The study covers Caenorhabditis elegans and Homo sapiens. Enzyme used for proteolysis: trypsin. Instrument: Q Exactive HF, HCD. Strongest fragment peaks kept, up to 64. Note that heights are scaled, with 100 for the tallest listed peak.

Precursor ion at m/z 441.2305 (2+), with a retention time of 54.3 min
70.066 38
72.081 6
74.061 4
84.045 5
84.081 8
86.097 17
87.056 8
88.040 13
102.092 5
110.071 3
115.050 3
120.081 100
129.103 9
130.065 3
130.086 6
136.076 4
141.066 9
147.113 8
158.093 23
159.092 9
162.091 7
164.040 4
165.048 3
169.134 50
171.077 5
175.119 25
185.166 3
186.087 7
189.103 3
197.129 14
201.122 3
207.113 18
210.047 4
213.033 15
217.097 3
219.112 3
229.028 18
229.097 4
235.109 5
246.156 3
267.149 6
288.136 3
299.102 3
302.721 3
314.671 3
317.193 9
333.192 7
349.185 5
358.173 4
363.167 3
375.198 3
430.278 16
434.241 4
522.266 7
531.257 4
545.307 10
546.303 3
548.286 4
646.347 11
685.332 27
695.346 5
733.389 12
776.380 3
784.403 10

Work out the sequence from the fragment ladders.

Neutral mass 880.446 Da (precursor m/z 441.2305, 2+).

y-ion series, C-terminus onward, starting at 19.018 (water plus a proton):
y1 175.119: +156.101 = R
y3 375.198: +200.079 = a mass that would fit A + E
y4 522.266: +147.068 = F
y5 685.332: +163.066 = Y
y6 784.403: +99.071 = V
The last y ion falls 97.05 short of MH+, which corresponds to P

Partial sequence: PVYF[200.079 Da]R.

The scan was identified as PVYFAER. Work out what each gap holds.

200.079 = AE (calculated 200.080)
Its calculated mass is 880.444 Da, and the precursor gives 880.446.

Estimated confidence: probable
Assignments: 70.066 imm. P | 72.081 imm. V | 84.045 imm. E-H2O | 120.081 imm. F | 136.076 imm. Y | 158.093 y1-NH3 | 169.134 a2 | 175.119 y1 | 197.129 b2 | 219.112 FA internal | 358.173 y3-NH3 | 375.198 y3 | 522.266 y4 | 685.332 y5 | 784.403 y6